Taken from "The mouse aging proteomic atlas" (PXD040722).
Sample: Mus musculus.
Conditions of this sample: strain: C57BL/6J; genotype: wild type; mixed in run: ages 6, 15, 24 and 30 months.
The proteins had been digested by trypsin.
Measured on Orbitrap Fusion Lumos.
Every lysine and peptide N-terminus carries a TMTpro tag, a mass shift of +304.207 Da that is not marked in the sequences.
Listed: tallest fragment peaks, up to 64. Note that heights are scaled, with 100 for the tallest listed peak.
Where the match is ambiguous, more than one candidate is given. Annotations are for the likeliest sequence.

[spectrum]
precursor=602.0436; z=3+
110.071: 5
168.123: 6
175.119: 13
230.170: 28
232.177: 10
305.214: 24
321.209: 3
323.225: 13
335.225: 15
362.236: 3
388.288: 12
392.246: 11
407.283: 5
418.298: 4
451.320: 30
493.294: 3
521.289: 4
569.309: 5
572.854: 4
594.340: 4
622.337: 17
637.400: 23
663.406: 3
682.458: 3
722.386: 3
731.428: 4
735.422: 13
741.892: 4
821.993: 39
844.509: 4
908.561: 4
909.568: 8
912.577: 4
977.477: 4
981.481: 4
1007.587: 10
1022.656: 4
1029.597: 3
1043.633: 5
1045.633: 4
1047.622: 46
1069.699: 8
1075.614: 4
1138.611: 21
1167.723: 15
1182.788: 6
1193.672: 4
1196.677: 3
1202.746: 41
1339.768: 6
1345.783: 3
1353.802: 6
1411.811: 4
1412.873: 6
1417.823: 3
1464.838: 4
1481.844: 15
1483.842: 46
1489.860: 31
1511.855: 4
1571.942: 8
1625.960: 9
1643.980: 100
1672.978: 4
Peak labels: y_1+ 451.32, y_2+ 637.40, y_3+ 1069.70, y_4+ 1182.79, y_6+ 1412.87, b_1+ 392.25, b_2+ 493.29, b_3+ 622.34, b_4+ 735.42, b_5+ 1167.72, b_6+ 1353.80, a_3+ 594.34, cleaved tag 305.21
Top hit: STEIKWK - very strong, 99%
Molecular formula: C65[13C]21H141N13[15N]6O21
Precursor error: +0.8 ppm
Share of listed intensity explained: 22%
Bond coverage: 6 of 6
Order not fixed by the main ion series: none